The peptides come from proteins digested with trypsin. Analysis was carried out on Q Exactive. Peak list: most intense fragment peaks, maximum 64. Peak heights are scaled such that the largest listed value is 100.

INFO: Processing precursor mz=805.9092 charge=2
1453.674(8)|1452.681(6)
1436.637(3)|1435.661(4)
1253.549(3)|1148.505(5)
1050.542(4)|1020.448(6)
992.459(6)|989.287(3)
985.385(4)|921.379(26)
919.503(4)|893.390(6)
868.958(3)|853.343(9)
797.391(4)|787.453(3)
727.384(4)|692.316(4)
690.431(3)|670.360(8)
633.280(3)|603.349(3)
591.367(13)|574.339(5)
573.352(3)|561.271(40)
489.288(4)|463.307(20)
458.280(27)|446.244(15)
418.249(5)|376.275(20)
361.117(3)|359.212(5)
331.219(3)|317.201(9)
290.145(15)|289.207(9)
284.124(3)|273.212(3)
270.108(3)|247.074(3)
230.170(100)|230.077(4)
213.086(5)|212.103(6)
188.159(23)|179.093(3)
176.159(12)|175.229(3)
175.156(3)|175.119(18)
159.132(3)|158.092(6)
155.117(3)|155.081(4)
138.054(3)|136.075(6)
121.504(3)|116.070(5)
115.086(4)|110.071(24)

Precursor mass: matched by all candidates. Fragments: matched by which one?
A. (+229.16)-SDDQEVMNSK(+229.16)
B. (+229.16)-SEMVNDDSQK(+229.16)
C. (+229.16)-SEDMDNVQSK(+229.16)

Answer: C, (+229.16)-SEDMDNVQSK(+229.16). b and y ions matched in the spectrum: 4 for A, 5 for B and 13 for C.

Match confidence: secure
Marked peaks: 230.17 = cleaved tag, 561.27 = b3, 921.38 = b6, 463.31 = y2, 376.28 = y1, 446.24 = b2, 591.37 = y3, 289.21 = a1, 317.20 = b1, 1020.45 = b7, 992.46 = a7, 893.39 = a6, 1148.51 = b8, 418.25 = a2, 574.34 = y3-NH3, 797.39 = prec-NH3++, 1050.54 = y7, 919.50 = y6, 692.32 = b4, 690.43 = y4, 787.45 = y5-NH3, 573.35 = y3-H2O, 361.12 = internal MDN